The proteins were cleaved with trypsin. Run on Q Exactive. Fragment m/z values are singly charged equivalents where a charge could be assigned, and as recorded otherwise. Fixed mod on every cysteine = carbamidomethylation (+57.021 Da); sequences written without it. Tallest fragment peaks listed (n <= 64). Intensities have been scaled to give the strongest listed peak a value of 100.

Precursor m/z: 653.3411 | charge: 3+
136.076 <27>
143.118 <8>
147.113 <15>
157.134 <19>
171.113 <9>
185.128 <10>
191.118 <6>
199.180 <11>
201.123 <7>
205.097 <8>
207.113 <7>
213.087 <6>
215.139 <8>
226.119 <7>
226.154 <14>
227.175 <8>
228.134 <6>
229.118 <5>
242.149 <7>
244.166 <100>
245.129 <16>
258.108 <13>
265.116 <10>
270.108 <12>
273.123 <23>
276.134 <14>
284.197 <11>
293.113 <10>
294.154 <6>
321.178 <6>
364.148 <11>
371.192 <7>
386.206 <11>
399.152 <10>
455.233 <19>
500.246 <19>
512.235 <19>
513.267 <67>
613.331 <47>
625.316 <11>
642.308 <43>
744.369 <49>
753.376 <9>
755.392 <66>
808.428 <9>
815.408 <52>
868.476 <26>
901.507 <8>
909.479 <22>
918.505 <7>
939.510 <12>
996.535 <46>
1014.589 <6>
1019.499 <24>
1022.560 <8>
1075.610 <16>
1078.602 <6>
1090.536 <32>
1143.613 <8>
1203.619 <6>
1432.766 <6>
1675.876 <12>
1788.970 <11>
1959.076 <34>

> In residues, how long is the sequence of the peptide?
Residue count: 19.

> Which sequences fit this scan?
NKDAAIMAFGAILEGPDPK
ID confidence: 0.99

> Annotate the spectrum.
147.11 [y1]; 244.17 [y2]; 513.27 [y5]; 642.31 [y6]; 755.39 [y7]; 868.48 [y8]; 939.51 [y9]; 996.54 [y10]; 1143.61 [y11]; 500.25 [b5]; 613.33 [b6]; 744.37 [b7]; 815.41 [b8]; 1019.50 [b10]; 1090.54 [b11]; 1203.62 [b12]; 226.15 [y2-H2O]; 226.12 [b2-NH3]; 157.13 [int(AI-CO)]; 185.13 [int(AI)]; 199.18 [int(IL-CO)]; 205.10 [int(FG)]; 213.09 [int(PD)]; 227.18 [int(IL)]; 242.15 [int(GAI)]; 258.11 [int(DAA)]; 270.11 [int(GPD)]; 276.13 [int(AFG)]; 371.19 [int(DAAI)]; 386.21 [int(KDAA)]; 399.15 [int(EGPD)]

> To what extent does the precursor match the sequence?
Calc. m/z 653.3399, error +1.8 ppm.